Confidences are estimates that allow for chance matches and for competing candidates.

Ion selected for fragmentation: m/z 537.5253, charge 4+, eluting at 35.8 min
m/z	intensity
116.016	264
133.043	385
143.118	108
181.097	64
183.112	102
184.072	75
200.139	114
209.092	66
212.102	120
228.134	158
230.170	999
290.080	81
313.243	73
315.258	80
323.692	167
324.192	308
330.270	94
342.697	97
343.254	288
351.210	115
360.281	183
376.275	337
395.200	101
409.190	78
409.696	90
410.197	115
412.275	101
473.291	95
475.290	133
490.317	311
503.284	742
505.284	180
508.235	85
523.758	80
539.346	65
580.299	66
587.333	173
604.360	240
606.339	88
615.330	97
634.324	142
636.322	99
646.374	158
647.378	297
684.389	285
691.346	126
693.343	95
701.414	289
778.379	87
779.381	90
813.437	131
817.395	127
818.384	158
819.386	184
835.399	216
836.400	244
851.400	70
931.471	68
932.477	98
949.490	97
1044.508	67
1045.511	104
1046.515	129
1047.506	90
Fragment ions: none
Assignment: no reliable match
Measured neutral mass: 2146.072 Da

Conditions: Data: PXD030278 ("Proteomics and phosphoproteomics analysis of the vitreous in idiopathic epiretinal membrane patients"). The sample under study is from Homo sapiens. Sample conditions: material: vitreous humor. The enzyme used for digestion was trypsin. Spectra were acquired by HCD fragmentation; the instrument was Orbitrap Exploris 480.